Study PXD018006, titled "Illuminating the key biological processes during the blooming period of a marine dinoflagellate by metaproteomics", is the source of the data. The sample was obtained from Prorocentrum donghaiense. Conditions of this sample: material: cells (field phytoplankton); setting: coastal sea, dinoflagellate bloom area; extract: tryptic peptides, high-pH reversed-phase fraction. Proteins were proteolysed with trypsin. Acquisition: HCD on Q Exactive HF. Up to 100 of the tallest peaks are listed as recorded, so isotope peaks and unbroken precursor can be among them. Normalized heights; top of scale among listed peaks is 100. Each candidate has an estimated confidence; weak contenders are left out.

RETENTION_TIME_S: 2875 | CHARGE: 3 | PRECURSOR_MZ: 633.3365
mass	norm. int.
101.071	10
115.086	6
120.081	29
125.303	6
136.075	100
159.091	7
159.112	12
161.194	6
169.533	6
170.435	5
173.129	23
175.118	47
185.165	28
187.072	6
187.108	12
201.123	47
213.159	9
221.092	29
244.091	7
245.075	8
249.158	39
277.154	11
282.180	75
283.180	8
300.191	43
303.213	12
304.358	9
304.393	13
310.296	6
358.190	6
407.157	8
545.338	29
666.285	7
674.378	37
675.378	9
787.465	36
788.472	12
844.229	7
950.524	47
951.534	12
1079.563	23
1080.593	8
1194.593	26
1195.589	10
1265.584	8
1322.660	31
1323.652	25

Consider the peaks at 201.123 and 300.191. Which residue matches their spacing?
The two peaks differ by 99.068; this matches valine (V), residue mass 99.068.

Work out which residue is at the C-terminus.
Arginine, i.e. R.

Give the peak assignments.
175.118 [y1 +R], 303.213 [y2 +K], 545.338 [y4 +EL], 674.378 [y5 +E], 787.465 [y6 +L], 950.524 [y7 +Y], 1079.563 [y8 +E], 1194.593 [y9 +D], 1322.660 [y11 +GA], 201.123 [b2 +LS], 300.191 [b3 +V], 282.180 [b3-H2O], 173.129 [a2], 159.112 [internal-SV-CO], 185.165 [internal-VL-CO], 187.072 [internal-AD], 187.108 [internal-SV], 213.159 [internal-VL], 221.092 [internal-YG], 244.091 [internal-GAD], 245.075 [internal-DE], 249.158 [internal-LY-CO], 277.154 [internal-LY], 407.157 [internal-YGAD], 136.075 [Y immonium], 675.378 [y5 13C], 788.472 [y6 13C], 951.534 [y7 13C], 1195.589 [y9 13C], 1323.652 [y11 13C]

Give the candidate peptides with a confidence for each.
LSVLYGADEYLEELKR, 0.99

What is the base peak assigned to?
mz=136.075; ion=Y immonium; description=the immonium ion of tyrosine

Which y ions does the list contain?
y1, y2, y4, y5, y6, y7, y8, y9 and y11.